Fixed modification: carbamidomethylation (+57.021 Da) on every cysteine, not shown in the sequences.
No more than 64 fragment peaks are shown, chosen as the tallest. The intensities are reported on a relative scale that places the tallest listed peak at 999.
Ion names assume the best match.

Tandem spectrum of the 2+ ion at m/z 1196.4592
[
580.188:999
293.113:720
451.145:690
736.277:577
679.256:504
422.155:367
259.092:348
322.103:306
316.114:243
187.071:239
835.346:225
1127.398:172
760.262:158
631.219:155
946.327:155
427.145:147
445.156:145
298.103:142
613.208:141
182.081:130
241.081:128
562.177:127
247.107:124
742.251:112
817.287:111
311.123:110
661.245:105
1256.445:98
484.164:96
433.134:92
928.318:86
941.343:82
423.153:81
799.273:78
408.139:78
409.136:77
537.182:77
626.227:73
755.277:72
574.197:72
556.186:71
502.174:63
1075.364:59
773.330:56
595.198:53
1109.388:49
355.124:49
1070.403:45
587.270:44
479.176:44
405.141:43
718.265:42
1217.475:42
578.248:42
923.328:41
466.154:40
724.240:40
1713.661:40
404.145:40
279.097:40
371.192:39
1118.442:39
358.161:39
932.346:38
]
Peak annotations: 182.081 [y1 +Y]; 311.123 [y2 +E]; 626.227 [y5 +EGE]; 755.277 [y6 +E]; 941.343 [y8 +GE]; 1127.398 [y10 +GE]; 1256.445 [y11 +E]; 1713.661 [y16]; 322.103 [b2 +[Carbamyl]-DY]; 451.145 [b3 +E]; 580.188 [b4 +E]; 679.256 [b5 +V]; 736.277 [b6 +G]; 835.346 [b7 +V]; 293.113 [y2-H2O]; 422.155 [y3-H2O]; 479.176 [y4-H2O]; 923.328 [y8-H2O]; 1109.388 [y10-H2O]; 433.134 [b3-H2O]; 562.177 [b4-H2O]; 661.245 [b5-H2O]; 718.265 [b6-H2O]; 423.153 [a3]; 187.071 [int. EG]; 241.081 [int. EE-H2O]; 259.092 [int. EE]; 298.103 [int. EGE-H2O]; 316.114 [int. EGE]; 358.161 [int. EEV]; 371.192 [int. VGVD]; 445.156 [int. EGEE]
Suggested sequence: [Carbamyl]-DYEEVGVDSVEGEGEEEGEEY
How sure: 99%
Modifications: carbamylation on the N-terminus; Elemental formula: C98H138N22O48; Calculated monoisotopic mass: 2390.9034 Da; Error: +0.2 ppm; Backbone bonds with an ion: 13 of 20

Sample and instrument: Organism of origin: Homo sapiens. Ions fragmented via HCD.